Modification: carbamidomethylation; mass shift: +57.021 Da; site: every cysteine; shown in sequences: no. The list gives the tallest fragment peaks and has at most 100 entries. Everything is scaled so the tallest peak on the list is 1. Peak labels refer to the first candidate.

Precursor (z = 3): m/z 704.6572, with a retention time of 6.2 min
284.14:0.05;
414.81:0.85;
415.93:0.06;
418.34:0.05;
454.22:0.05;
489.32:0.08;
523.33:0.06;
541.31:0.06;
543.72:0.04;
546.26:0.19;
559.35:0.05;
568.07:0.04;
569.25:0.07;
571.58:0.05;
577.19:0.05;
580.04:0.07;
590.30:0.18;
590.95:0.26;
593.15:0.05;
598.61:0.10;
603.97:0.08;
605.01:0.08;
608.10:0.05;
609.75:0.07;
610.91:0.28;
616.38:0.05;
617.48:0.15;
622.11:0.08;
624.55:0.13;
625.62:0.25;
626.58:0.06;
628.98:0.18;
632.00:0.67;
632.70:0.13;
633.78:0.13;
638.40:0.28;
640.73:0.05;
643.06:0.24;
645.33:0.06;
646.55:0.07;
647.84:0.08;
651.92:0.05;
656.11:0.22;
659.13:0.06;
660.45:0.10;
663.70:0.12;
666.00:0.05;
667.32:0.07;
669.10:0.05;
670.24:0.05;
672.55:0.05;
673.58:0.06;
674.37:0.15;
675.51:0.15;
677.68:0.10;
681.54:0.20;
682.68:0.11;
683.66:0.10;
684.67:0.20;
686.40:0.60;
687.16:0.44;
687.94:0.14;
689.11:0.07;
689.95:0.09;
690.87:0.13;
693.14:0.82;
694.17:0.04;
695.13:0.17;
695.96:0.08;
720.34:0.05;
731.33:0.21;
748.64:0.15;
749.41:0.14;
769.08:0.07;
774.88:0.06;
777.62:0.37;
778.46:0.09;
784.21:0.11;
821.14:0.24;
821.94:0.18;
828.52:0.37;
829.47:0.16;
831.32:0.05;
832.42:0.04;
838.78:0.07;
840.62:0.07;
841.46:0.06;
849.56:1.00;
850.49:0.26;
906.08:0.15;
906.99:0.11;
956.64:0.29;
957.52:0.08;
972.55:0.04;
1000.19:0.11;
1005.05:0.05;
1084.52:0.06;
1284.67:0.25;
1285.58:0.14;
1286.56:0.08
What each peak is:
m/z 418.34: y4
m/z 489.32: y5
m/z 546.26: y6
m/z 617.48: y7
m/z 674.37: y8
m/z 731.33: y9
m/z 828.52: y10
m/z 414.81: y10^2
m/z 972.55: y12
m/z 777.62: y19^2
m/z 821.14: y20^2
m/z 849.56: y21^2
m/z 906.08: y22^2
m/z 956.64: y23^2
m/z 1000.19: y24^2
m/z 559.35: b6
m/z 616.38: b7
m/z 1284.67: b15
m/z 643.06: b15^2
m/z 284.14: b3-H2O
m/z 454.22: b5-H2O
m/z 541.31: b6-H2O
m/z 590.30: b14-H2O^2
m/z 748.64: b18^2 or y18^2
m/z 784.21: b19^2 or b9-H2O
m/z 829.47: y10 M+1
m/z 1285.58: b15 M+1
Candidate: LSTLGSGGESGGDGSPGGAGATAAR plus a sodium ion in place of a proton (+21.982 Da), site not determined
Match confidence: 0.90
Lower-ranked matches: none found
Protein: Membrane-associated progesterone receptor component 2 (Pgrmc2, Q80UU9)
Taxon: Mus musculus
Observed mass: 2110.950 Da

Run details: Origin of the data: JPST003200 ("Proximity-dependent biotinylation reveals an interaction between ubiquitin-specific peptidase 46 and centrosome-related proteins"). Sample source (organism): Mus musculus. Conditions of this sample: strain: Neuro2a; material: cells; treatment: biotin; extract: streptavidin pull-down, SDS-PAGE gel slice, in-gel trypsin digest; method: nanoLC C18, LTQ-Orbitrap Velos Pro, data-dependent CID. Cleaved with trypsin. MS2 resolution: low (0.5 m/z tolerance).